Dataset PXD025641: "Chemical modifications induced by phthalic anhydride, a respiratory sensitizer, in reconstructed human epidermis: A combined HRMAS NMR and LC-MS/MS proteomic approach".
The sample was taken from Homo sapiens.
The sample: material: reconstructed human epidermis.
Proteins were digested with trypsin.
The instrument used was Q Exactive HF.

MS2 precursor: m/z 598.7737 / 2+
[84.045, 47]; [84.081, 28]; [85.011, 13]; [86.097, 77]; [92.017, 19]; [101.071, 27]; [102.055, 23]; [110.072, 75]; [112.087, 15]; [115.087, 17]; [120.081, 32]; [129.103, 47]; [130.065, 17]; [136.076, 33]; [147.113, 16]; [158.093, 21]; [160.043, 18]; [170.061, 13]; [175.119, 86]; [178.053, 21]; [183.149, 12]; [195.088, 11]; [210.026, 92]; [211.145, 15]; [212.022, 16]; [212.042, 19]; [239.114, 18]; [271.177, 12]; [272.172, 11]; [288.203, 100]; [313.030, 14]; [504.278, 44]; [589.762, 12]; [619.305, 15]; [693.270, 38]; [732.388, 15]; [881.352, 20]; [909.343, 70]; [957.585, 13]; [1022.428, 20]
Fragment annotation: [(175.119, "y1 +R"), (288.203, "y2 +I"), (504.278, "y4 +SQ(deam)"), (619.305, "y5 +D"), (693.270, "b6"), (909.343, "b8 +SQ(deam)"), (1022.428, "b9 +I"), (158.093, "y1-NH3"), (271.177, "y2-NH3"), (881.352, "a8"), (589.762, "precursor-H2O^2"), (86.097, "Imm-L/I"), (112.087, "Imm-R-NH3"), (120.081, "Imm-F")]
Interpretation: TDFDVDSQ(deam)IR
Reliability: very low, 25%